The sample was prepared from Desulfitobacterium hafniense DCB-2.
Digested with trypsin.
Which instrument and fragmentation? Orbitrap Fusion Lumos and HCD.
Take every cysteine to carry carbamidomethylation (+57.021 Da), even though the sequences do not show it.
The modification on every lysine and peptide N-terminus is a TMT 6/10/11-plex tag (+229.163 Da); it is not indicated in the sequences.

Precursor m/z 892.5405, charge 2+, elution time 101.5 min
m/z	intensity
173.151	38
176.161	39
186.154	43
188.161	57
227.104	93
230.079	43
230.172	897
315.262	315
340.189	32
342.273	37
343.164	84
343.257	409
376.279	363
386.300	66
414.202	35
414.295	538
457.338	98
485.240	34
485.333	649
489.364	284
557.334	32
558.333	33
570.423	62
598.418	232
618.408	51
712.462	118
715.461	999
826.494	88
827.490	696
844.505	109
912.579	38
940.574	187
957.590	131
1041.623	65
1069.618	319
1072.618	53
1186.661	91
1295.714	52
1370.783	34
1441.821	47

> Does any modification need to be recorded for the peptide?
No modifications to list.

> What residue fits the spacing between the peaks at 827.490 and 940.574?
The spacing of 113.084 matches leucine or isoleucine (L/I), whose residue mass is 113.084.

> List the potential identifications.
IAAINDLEPEIK - 0.99

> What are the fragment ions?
{"227.104": "int. EP", "230.079": "int. ND", "230.172": "tag ion", "315.262": "a(1)", "340.189": "int. LEP", "343.164": "int. IND", "343.257": "b(1)", "376.279": "y(1)", "386.300": "a(2)", "414.202": "int. AIND", "414.295": "b(2)", "457.338": "a(3)", "485.333": "b(3)", "489.364": "y(2)", "570.423": "a(4)", "598.418": "b(4)", "618.408": "y(3)", "712.462": "b(5)", "715.461": "y(4)", "826.494": "y(5)-H2O", "827.490": "b(6)", "844.505": "y(5)", "912.579": "a(7)", "940.574": "b(7)", "957.590": "y(6)", "1041.623": "a(8)", "1069.618": "b(8)", "1072.618": "y(7)", "1186.661": "y(8)", "1295.714": "b(10)", "1370.783": "y(10)", "1441.821": "y(11)"}

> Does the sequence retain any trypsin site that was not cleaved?
Missed sites: 0.

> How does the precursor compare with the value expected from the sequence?
Theoretical m/z 892.5321; mass error +9.4 ppm.

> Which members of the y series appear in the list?
y1, y2, y3, y4, y5, y6, y7, y8, y10 and y11.

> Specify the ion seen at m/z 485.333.
The signal at m/z 485.333 corresponds to b(3), namely the first 3 residues (IAA), charge 1+.